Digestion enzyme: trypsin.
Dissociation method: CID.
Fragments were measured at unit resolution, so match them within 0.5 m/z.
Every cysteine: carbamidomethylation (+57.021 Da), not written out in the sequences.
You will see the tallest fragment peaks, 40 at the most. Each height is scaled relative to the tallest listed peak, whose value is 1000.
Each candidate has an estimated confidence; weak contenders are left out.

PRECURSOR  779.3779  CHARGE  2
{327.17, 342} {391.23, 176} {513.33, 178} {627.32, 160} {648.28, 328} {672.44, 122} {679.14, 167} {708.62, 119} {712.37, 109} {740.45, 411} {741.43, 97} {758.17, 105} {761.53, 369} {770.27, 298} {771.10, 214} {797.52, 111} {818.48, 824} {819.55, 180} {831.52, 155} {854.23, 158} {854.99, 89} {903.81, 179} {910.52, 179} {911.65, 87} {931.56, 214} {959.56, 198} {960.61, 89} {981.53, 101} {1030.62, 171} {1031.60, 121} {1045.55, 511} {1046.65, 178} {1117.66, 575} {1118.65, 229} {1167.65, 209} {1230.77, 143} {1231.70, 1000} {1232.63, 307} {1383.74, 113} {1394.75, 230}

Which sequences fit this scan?
[+26.0157]-HYWNIGIAADTDR
Certainty: 85%

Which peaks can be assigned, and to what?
{"327.17": "b2", "391.23": "y3", "513.33": "b3", "627.32": "b4", "648.28": "y6", "712.37": "a5", "740.45": "b5", "741.43": "b5+i", "761.53": "y7", "770.27": "p-H2O(2+)", "797.52": "b6", "818.48": "y8", "819.55": "y8+i", "910.52": "b7", "911.65": "b7+i", "931.56": "y9", "981.53": "b8", "1045.55": "y10", "1046.65": "y10+i", "1167.65": "b10", "1231.70": "y11", "1232.63": "y11+i", "1383.74": "b12", "1394.75": "y12"}

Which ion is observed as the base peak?
For m/z 1231.70, the assignment is y11: the last 11 residues (WNIGIAADTDR), charge 1+.

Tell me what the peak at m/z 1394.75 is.
Identity of m/z 1394.75: y12 - the last 12 residues (YWNIGIAADTDR), charge 1+.

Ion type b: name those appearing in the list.
b2, b3, b4, b5, b6, b7, b8, b10 and b12.

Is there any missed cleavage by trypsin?
No missed cleavages.